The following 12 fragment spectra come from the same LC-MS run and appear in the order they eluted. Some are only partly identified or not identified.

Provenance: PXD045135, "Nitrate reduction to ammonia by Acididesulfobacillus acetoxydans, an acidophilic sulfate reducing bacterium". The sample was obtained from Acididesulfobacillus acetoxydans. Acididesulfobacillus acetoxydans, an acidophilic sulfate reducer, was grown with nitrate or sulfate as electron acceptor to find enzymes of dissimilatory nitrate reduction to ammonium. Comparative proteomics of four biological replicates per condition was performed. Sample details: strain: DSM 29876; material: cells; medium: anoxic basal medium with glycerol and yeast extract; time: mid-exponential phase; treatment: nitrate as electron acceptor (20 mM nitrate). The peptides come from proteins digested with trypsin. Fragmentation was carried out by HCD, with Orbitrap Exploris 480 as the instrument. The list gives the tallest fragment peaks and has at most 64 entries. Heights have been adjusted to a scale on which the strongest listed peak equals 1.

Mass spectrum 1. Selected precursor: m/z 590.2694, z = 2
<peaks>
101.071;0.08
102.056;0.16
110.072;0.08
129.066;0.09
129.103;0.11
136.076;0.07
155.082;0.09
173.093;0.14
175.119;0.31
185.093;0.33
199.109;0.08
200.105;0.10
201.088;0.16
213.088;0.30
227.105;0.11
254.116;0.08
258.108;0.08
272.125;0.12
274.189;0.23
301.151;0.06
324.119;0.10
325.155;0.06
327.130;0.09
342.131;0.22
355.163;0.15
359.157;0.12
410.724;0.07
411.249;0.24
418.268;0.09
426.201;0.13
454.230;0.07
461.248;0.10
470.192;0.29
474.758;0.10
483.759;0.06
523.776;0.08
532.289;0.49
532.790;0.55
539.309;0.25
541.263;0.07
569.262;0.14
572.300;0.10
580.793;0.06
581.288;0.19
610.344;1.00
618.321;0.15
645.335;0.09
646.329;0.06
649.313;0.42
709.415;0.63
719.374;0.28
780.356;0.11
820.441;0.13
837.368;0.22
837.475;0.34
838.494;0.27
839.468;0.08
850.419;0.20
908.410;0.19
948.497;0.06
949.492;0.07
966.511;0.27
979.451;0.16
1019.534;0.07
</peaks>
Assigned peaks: y1 = 175.12, y4 = 461.25, y6 = 649.31, y6++ = 325.16, y7 = 780.36, y8 = 837.37, y9 = 908.41, y10 = 979.45, b2 = 201.09, b3 = 272.13, b3-H2O = 254.12, a1 = 102.06, a2 = 173.09, immonium Q = 101.07
Proposed peptides: {"EAAAGMGMSQAR": "99%"}
Modifications: none; Precursor neutral mass: 1178.524 Da

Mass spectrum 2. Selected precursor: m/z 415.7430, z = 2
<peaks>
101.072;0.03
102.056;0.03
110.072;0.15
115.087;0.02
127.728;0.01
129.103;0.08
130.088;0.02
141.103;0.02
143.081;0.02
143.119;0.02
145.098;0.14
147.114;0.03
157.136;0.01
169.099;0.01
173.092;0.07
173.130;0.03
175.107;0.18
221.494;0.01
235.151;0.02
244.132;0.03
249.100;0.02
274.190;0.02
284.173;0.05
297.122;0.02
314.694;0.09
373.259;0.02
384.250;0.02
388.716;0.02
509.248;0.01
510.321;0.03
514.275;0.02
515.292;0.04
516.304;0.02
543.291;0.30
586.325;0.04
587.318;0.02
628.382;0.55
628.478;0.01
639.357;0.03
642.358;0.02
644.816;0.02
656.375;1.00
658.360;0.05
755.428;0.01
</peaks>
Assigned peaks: y2 = 175.11, b5 = 543.29, b6 = 656.38, b7 = 755.43, b6-NH3 = 639.36, a5 = 515.29, a6 = 628.38, immonium E = 102.06
Proposed peptides: {"LRESGIVG": "80%"}
Precursor neutral mass: 829.471 Da

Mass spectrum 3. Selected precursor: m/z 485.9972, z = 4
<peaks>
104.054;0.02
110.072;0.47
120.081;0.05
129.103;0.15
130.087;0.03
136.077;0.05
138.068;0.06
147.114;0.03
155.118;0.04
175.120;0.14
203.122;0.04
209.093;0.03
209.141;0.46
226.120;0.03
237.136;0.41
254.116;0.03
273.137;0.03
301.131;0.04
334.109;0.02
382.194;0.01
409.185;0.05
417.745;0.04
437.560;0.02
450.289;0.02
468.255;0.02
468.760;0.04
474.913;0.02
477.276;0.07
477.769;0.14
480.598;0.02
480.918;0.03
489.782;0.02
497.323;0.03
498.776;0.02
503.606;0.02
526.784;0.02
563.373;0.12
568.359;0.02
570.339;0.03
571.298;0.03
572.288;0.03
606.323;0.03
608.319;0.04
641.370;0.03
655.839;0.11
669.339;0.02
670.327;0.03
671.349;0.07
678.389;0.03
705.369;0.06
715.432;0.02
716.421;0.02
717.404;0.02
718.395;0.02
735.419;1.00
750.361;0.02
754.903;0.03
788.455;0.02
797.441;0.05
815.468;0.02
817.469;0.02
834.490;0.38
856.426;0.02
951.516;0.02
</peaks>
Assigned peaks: y1 = 175.12, y9++ = 498.78, y12++ = 655.84, y12+++ = 437.56, y13++ = 705.37, y14++ = 754.90, y14+++ = 503.61, b7-H2O = 670.33, a2 = 203.12, immonium M = 104.05, immonium H = 110.07
Proposed peptides: {"VMSDVVGQEHRESAAAVR": "90%"}
Modifications: none; Precursor neutral mass: 1939.960 Da
Another precursor seems to contribute: HVGDIFKR, charge 2, m/z 486.28; its peaks: b2 = 237.14, b4 = 409.19, y3 = 450.29, y4 = 563.37, b6 = 669.34, y6 = 735.42, b7 = 797.44, y7 = 834.49

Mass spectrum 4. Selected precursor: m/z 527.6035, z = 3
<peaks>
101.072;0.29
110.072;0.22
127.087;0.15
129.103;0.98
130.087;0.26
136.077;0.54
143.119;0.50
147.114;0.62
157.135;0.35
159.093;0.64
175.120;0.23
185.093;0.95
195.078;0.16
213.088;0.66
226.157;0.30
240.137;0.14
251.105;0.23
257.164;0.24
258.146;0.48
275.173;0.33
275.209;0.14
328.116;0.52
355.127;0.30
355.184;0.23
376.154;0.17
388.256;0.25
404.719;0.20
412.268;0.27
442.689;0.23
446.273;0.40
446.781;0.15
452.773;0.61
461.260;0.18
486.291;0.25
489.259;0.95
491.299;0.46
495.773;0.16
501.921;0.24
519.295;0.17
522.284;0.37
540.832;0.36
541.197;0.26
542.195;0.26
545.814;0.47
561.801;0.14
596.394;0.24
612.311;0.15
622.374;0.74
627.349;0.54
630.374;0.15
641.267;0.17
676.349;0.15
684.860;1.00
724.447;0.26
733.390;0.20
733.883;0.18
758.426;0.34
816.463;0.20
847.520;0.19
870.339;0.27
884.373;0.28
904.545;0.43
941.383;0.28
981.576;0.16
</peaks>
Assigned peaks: y1 = 147.11, y2 = 275.17, y3 = 388.26, y5 = 622.37, y7 = 847.52, y8 = 904.55, y8++ = 452.77, y9++ = 545.81, y10++ = 627.35, y11++ = 684.86, y12++ = 733.39, y12+++ = 489.26, b2 = 213.09, b3 = 328.12, y1-H2O = 129.10, y1-NH3 = 130.09, y2-H2O = 257.16, y2-NH3 = 258.15, y11-NH3++ = 676.35, b2-H2O = 195.08, a2 = 185.09, int PK = 226.16, int PDY = 376.15, immonium Q = 101.07, immonium H = 110.07, immonium Y = 136.08, immonium W = 159.09
Proposed peptides: {"DPDYWGPKPHIQK": "99%"}
Modifications: none; Precursor neutral mass: 1579.789 Da

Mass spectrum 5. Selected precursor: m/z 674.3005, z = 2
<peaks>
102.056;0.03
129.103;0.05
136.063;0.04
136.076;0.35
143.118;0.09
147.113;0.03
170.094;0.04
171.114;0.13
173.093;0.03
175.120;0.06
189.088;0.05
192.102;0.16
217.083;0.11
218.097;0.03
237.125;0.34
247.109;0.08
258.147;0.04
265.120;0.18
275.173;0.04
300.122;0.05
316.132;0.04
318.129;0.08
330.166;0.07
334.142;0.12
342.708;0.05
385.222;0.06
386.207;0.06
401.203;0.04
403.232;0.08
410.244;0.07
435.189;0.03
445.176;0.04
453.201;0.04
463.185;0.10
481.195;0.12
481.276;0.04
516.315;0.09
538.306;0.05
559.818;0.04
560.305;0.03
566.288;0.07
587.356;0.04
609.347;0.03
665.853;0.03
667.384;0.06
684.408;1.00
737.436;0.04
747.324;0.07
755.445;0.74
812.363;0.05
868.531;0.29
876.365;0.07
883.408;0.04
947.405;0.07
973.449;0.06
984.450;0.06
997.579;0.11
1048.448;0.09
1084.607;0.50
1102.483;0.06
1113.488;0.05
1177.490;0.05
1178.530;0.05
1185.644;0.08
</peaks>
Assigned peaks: y1 = 175.12, y5 = 747.32, y6 = 876.37, y7 = 947.41, y8 = 1048.45, y9 = 1177.49, b2 = 171.11, b4 = 401.20, y6-CH4SO = 812.36, y8-CH4SO = 984.45, y9-CH4SO = 1113.49, a2 = 143.12, immonium E = 102.06, immonium Y = 136.08
Proposed peptides: {"VAETAEDM(ox)FYR": "90%"}
Modifications: oxidation on M8; Precursor neutral mass: 1346.586 Da
Another precursor seems to contribute: YTSEIAPALQQK, charge 2, m/z 674.86; its peaks: y1 = 147.11, b2 = 265.12, y2 = 275.17, y3 = 403.23, b4 = 481.20, y4 = 516.32, y5 = 587.36, y6 = 684.41, y7 = 755.45, y8 = 868.53, y9 = 997.58, y10 = 1084.61

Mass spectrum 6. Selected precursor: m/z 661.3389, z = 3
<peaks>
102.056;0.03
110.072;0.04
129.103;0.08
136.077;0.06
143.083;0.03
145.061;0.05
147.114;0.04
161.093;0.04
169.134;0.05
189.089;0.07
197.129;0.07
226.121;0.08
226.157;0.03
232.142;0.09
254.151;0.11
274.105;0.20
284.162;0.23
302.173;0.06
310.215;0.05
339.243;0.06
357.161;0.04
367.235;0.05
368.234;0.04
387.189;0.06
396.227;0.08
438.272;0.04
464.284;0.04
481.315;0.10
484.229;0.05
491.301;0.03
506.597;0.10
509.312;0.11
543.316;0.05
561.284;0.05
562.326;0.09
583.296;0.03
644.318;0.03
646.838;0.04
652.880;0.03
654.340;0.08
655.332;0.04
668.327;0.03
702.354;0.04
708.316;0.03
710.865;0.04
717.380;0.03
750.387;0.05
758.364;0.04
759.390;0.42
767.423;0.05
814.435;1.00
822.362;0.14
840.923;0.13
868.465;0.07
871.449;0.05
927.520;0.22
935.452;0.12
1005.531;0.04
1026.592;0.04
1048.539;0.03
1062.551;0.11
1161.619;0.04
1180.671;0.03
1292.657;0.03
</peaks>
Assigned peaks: y2 = 232.14, y4 = 484.23, y5 = 583.30, y6 = 654.34, y7 = 767.42, y8 = 868.47, y9 = 1005.53, y10 = 1062.55, y11 = 1161.62, y12 = 1292.66, y12++ = 646.84, y13++ = 710.87, y14++ = 759.39, y15++ = 840.92, b2 = 189.09, b3 = 302.17, y7-NH3 = 750.39, y13-NH3++ = 702.35, b3-H2O = 284.16, a2 = 161.09, precursor-H2O+++ = 655.33, int PQM = 357.16, immonium H = 110.07, immonium Y = 136.08
Proposed peptides: {"STIYPQMVGHTIAVHDGR": "99%"}
Modifications: none; Precursor neutral mass: 1980.995 Da
Another precursor seems to contribute: AAGPVLPSSPALDK, charge 2, m/z 661.87; its peaks: b2 = 143.08, y1 = 147.11, b5 = 396.23, b6 = 509.31, y5 = 543.32, y7 = 717.38, y8 = 814.44, y9 = 927.52, y10 = 1026.59, y12 = 1180.67

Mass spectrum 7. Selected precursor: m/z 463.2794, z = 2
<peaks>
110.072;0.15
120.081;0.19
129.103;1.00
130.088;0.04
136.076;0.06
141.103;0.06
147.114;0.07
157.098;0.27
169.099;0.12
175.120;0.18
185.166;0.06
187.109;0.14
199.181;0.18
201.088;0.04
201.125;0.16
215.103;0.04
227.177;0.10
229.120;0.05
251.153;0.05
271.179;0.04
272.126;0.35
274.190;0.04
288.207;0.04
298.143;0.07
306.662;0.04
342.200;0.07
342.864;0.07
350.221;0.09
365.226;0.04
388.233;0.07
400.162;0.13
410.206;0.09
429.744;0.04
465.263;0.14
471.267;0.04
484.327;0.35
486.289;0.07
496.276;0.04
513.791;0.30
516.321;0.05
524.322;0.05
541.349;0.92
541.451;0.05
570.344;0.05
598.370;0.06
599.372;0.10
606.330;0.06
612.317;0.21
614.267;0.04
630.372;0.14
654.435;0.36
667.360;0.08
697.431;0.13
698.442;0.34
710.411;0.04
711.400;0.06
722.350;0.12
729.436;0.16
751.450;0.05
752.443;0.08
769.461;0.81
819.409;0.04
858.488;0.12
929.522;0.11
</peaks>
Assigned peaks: y1 = 175.12, y2 = 288.21, y4 = 484.33, y5 = 541.35, y5++ = 271.18, y6 = 654.44, y7 = 769.46, b2 = 157.10, b3 = 272.13, b8 = 751.45, y5-NH3 = 524.32, y7-NH3 = 752.44, a2 = 129.10, int VD-CO = 187.11, int DL-CO = 201.13, int VD = 215.10, int DL = 229.12
Proposed peptides: {"GVDLGPVIR": "99%"}
Modifications: none; Precursor neutral mass: 924.544 Da
Another precursor seems to contribute: VIHFDVDPAEVNKNVR, charge 4, m/z 463.75; its peaks: y2 = 274.19, b3 = 350.22, y3 = 388.23, b5 = 612.32, y5 = 630.37, y7 = 858.49, y8 = 929.52

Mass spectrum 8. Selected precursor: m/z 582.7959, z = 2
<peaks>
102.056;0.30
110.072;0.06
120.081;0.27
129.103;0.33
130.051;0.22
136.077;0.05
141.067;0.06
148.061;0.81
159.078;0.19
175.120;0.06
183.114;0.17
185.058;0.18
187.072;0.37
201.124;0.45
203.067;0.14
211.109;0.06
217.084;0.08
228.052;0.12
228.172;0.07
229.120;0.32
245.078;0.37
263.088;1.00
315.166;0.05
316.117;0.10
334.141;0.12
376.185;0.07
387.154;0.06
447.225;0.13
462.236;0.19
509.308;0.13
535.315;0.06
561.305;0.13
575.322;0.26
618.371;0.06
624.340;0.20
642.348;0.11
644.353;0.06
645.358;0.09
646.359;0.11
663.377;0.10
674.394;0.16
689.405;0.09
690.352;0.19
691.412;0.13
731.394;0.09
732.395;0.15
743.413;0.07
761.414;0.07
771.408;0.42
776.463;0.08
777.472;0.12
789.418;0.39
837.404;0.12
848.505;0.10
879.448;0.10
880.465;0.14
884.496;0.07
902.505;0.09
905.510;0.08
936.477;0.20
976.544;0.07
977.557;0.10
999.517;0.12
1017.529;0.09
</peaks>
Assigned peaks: y1 = 148.06, y2 = 263.09, y7 = 837.40, y8 = 936.48, b2 = 229.12, b6 = 642.35, b7 = 789.42, b8 = 902.51, b9 = 1017.53, y1-H2O = 130.05, y2-H2O = 245.08, b2-H2O = 211.11, b5-H2O = 509.31, b6-H2O = 624.34, b7-H2O = 771.41, b8-H2O = 884.50, b9-H2O = 999.52, a1 = 102.06, a2 = 201.12, int AD-CO = 159.08, int AD = 187.07, int VK = 228.17, int KAD = 315.17, int ADF = 334.14, int ADFL = 447.23, int KADF = 462.24, immonium F = 120.08
Proposed peptides: {"EVVKADFLDE": "99%"}
Modifications: none; Precursor neutral mass: 1163.577 Da

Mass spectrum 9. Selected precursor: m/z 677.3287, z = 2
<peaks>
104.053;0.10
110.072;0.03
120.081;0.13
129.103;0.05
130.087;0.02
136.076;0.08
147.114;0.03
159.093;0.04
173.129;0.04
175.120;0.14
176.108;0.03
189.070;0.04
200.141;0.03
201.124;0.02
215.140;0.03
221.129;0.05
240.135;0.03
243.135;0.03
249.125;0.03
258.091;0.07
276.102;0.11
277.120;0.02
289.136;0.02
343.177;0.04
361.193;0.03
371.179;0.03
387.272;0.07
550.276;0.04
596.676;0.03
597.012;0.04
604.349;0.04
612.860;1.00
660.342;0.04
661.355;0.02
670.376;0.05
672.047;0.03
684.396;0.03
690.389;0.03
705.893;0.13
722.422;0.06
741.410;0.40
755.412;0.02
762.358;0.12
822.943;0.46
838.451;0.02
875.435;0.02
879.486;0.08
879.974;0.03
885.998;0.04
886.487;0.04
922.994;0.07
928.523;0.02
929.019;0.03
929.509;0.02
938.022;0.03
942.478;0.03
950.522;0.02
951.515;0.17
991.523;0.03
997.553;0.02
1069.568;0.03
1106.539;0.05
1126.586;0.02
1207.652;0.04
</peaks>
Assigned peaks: y1 = 175.12, y5 = 550.28, y7 = 762.36, y8 = 875.44, immonium F = 120.08
Proposed peptides: {"TTFELPDFGGNR": "90%"}
Modifications: none; Precursor neutral mass: 1352.643 Da

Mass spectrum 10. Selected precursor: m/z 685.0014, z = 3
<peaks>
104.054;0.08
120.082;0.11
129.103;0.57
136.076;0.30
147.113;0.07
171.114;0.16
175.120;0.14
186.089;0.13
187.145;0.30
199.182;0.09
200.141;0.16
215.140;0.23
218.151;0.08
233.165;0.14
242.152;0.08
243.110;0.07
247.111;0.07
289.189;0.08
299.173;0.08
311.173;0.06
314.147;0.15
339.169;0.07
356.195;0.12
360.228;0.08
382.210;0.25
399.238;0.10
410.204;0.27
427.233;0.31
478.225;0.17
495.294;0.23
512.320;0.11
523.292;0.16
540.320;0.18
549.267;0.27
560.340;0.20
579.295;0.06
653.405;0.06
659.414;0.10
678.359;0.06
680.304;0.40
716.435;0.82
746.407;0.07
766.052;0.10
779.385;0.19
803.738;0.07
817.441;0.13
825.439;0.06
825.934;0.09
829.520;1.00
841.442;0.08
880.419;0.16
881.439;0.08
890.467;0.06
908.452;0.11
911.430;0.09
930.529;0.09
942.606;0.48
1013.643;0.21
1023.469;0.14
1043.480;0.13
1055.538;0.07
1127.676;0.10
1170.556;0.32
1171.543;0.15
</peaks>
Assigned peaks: y1 = 175.12, y4 = 478.23, y5 = 549.27, y6 = 680.30, y7 = 779.39, y8 = 880.42, y9 = 1043.48, b9 = 911.43, a2 = 233.17, immonium M = 104.05, immonium F = 120.08, immonium Y = 136.08
Proposed peptides: {"FITNSGYAGVYTVMASTDR": "90%"}
Modifications: none; Precursor neutral mass: 2051.982 Da
Another precursor seems to contribute: LGANAILGVSLAAAK, charge 2, m/z 684.92; its peaks: y1 = 147.11, b2 = 171.11, y2 = 218.15, b3 = 242.15, y3 = 289.19, b4 = 356.20, y4 = 360.23, b5 = 427.23, y6 = 560.34, y7 = 659.41, y8 = 716.44, y9 = 829.52, y10 = 942.61, y11 = 1013.64, y12 = 1127.68

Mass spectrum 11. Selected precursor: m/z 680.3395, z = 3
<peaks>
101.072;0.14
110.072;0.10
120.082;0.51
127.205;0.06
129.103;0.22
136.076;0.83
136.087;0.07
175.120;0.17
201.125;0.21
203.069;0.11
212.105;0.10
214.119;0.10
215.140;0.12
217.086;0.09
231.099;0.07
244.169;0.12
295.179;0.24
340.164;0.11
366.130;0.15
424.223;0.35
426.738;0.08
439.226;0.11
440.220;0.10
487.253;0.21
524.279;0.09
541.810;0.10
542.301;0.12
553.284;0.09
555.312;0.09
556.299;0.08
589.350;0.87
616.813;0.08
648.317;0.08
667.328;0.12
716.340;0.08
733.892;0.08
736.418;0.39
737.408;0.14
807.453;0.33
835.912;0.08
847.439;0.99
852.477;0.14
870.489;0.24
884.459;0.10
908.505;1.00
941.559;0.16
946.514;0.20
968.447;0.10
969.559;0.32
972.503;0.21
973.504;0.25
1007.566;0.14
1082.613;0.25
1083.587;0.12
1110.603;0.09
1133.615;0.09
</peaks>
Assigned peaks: y1 = 175.12, y5 = 589.35, y5++ = 295.18, y6 = 736.42, y7 = 807.45, y8 = 908.51, y9 = 1007.57, b2 = 203.07, b3 = 366.13, int VT = 201.13, int PN = 212.11, int VN = 214.12, int PNQ = 340.16, immonium Q = 101.07, immonium F = 120.08, immonium Y = 136.08
Proposed peptides: {"SDYPNQVNNVTAFPGIFR": "90%"}
Modifications: none; Precursor neutral mass: 2037.997 Da
Another precursor seems to contribute: EIARPFVGVVNSYTELVPGHMHLR, charge 4, m/z 681.12; its peaks: y7 = 847.44, b8 = 870.49, y8 = 946.51, b9 = 969.56

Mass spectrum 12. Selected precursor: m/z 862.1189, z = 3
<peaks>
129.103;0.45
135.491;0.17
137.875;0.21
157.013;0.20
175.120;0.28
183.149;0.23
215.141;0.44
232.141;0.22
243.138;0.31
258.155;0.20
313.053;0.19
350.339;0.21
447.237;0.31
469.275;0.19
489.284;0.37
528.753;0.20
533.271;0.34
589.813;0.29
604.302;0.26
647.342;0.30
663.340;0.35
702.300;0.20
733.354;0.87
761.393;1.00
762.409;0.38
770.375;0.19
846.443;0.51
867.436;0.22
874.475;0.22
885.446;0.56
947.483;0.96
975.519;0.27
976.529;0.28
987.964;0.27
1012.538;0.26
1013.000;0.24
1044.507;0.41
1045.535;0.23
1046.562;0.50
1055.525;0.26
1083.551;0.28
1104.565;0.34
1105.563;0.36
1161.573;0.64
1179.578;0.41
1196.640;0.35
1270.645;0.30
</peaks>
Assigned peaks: y1 = 175.12, y2 = 232.14, y4 = 447.24, y6 = 647.34, y7 = 761.39, y8 = 874.48, y9 = 975.52, y10 = 1104.57, b5 = 469.28, b13 = 1270.65, y9 M+1 = 976.53, y10 M+1 = 1105.56
Proposed peptides: {"LGANIGINSSLDDPIETLNSLTNGR": "90%"}
Modifications: none; Precursor neutral mass: 2583.335 Da
Another precursor seems to contribute: EILDSRGNPTIEVDVTLEDGSLGR, charge 3, m/z 862.44; its peaks: y6 = 604.30, b8 = 885.45, y9 = 947.48, b10 = 1083.55, y11 = 1161.57